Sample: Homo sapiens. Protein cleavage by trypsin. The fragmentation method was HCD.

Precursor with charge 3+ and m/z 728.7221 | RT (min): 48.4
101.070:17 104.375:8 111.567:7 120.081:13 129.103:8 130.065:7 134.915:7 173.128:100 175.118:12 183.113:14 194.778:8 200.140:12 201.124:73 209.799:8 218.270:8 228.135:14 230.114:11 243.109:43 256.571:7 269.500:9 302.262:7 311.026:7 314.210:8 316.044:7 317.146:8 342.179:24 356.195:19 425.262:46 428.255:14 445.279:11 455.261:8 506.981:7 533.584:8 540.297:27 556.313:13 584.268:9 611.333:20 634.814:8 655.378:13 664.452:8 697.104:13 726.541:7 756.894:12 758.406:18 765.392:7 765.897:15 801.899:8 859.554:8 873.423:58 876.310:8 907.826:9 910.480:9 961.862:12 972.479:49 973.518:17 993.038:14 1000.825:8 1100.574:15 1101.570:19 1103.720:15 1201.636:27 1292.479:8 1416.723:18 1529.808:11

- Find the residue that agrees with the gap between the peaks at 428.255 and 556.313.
  Measured gap 128.058 versus residue mass 128.059: a match to glutamine (Q).

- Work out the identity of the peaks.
  101.070 -> Imm-Q; 120.081 -> Imm-F; 173.128 -> a2+; 175.118 -> y1+; 183.113 -> b2-H2O+; 200.140 -> int(IN-CO); 201.124 -> b2+; 228.135 -> int(IN); 230.114 -> int(QT); 243.109 -> int(NQ); 314.210 -> b3+; 317.146 -> int(SQT); 342.179 -> int(NQV); 356.195 -> int(INQ); 425.262 -> y3+; 428.255 -> b4+; 455.261 -> int(INQV); 540.297 -> y4+; 556.313 -> b5+; 611.333 -> y5+; 655.378 -> b6+; 758.406 -> y6+; 765.392 -> y13++; 873.423 -> y7+; 972.479 -> y8+

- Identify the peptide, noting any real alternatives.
  SIINQVLSQTQVDFAN(+0.98)HLR
Chance of being right: 0.99

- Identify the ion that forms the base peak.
  For m/z 173.128, the assignment is a2+: the first 2 residues (SI), charge 1+, minus CO.

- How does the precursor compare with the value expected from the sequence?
  The deviation from the calculated m/z of 728.7184 is +5.0 ppm.